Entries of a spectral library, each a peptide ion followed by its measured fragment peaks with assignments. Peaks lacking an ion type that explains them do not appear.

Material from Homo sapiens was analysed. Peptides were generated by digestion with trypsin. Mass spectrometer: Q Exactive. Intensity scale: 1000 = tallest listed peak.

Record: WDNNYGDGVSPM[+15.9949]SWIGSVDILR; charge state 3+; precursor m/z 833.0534
158.093,61 y1-NH3
159.092,717 imm(W)
175.119,417 y1
229.092,64 internal-NN
230.078,55 internal-DN
245.098,317 internal-PM[+15.9949]
258.146,58 internal-IGS
271.174,81 y2-NH3
274.117,74 a2
288.205,98 y2
359.159,78 internal-DGVS
401.290,373 y3
416.161,62 b3
513.175,56 b4-NH3
516.309,85 y4
615.379,64 y5
702.411,110 y6
759.440,1000 y7
872.516,495 y8
1058.612,146 y9
1145.623,251 y10
1228.676,64 y11-CH4SO
Posterior probability: 99%